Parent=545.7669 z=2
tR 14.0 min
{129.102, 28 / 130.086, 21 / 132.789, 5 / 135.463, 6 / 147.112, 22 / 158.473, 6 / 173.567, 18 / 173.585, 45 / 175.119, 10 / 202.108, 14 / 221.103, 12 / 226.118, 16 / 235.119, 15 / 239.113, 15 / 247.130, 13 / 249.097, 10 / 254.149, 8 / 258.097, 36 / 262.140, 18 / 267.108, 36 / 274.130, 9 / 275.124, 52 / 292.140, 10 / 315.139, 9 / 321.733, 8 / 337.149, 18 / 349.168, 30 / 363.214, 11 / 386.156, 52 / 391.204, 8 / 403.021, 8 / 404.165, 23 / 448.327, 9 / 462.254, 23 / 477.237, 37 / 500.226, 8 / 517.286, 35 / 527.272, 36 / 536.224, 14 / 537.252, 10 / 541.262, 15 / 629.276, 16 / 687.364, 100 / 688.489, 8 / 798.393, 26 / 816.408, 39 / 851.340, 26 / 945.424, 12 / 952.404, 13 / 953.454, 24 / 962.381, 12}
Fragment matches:
- 129.102: y1-H2O
- 130.086: y1-NH3
- 147.112: y1
- 226.118: internal PQ
- 239.113: internal HE-CO
- 247.130: a2
- 249.097: internal HE-H2O
- 262.140: y2
- 267.108: internal HE
- 275.124: b2
- 315.139: b5++
- 349.168: y3
- 386.156: b3-H2O
- 404.165: b3
- 462.254: y4
- 477.237: y8++
- 537.252: parent-NH3++
- 541.262: internal PQLSD
- 629.276: b5
- 687.364: y6
- 798.393: y7-H2O
- 816.408: y7
Proposed sequence: HHEPQLSDK
Estimated confidence: 99%
Mods: none | Calculated monoisotopic mass: 1089.5203 Da | Error: -1.0 ppm | Backbone bonds with an ion: 7 of 8 | From protein: Calumenin (Calu, O35887) | Residues: 29-37 | Taxon: Mus musculus | Residues whose order the peaks leave open: P4-Q5

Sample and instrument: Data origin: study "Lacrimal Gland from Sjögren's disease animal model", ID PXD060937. The sample was obtained from Mus musculus. Lacrimal glands lysed in 8 M urea buffer, sonicated; 200 µg protein digested with trypsin/Lys-C on S-Trap; nanoLC (C18, 120 min gradient) on Orbitrap Fusion, DDA top-20 HCD, label-free quantitation. Conditions of this sample: material: lacrimal gland; strain: NOR/LtJ (NOD-derived); health: Sjögren's disease model (dry eye); time: 38 weeks of age; extract: urea lysate, S-Trap tryptic digest. Protein cleavage by trypsin. Acquisition: HCD on Orbitrap Fusion ETD.